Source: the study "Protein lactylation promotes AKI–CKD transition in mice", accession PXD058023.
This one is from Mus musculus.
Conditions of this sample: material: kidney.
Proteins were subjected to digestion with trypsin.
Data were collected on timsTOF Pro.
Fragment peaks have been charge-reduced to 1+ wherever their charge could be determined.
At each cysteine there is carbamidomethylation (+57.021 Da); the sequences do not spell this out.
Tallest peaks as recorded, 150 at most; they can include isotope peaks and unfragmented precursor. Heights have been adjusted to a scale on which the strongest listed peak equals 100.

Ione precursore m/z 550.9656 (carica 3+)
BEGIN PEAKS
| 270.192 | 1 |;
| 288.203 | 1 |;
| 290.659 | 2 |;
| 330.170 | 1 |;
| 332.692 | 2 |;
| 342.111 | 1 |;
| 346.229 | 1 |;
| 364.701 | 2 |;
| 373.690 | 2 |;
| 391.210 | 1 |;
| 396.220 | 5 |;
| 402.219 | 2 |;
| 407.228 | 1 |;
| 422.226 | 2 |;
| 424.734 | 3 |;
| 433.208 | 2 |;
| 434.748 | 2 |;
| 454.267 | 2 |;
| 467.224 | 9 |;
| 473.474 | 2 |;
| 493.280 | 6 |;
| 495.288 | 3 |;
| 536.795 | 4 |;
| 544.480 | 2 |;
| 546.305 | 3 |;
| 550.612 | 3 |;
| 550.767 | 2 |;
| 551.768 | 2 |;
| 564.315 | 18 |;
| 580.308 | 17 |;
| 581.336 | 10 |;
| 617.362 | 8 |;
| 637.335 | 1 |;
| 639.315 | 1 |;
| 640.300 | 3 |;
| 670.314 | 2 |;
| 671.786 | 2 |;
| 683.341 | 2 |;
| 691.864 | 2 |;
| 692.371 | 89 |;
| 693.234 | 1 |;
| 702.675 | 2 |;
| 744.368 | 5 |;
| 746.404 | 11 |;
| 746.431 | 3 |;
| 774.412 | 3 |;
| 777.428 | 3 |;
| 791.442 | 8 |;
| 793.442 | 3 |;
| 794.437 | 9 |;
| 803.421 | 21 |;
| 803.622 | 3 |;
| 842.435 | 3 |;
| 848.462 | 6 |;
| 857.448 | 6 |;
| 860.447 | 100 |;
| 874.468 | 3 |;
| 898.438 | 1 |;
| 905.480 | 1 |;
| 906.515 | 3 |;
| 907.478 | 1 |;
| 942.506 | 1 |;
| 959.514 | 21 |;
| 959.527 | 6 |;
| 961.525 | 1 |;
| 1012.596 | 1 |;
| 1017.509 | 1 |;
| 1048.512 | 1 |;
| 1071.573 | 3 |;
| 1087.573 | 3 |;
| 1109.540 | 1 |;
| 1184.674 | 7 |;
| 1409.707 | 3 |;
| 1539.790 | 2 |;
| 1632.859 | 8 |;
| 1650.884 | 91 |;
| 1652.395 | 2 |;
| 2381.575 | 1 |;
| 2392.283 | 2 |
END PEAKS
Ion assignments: [(270.19, "y2-H2O+"), (288.20, "y2+"), (364.70, "y5-H2O++"), (396.22, "b7++"), (402.22, "y6++"), (424.73, "b8++"), (493.28, "b4+"), (546.31, "b5-H2O+"), (564.32, "b5+"), (617.36, "y4+"), (691.86, "y12-H2O++"), (692.37, "b6+"), (746.40, "y5+"), (774.41, "b7-NH3+"), (791.44, "b7+"), (803.42, "y6+"), (842.44, "y7-H2O+"), (848.46, "b8+"), (860.45, "y7+"), (905.48, "b9+"), (959.51, "y8+"), (1017.51, "b10-NH3+"), (1087.57, "y9+"), (1650.88, "precursor+")]
Proposed peptides:
1) HLIEAQVGGEK(hib)DLR, probability 0.90
PTMs: hydroxyisobutyrylation on K11; Elemental formula: C71H119N21O24; Calculated mass: 1649.8737 Da; Precursor error: +0.8 ppm; Intensity explained: 71%; Protein: Aconitate hydratase, mitochondrial (Aco2, Q99KI0); Protein positions: 128-141; Precursor neutral mass: 1649.875 Da; Termini: one end was not made by the enzyme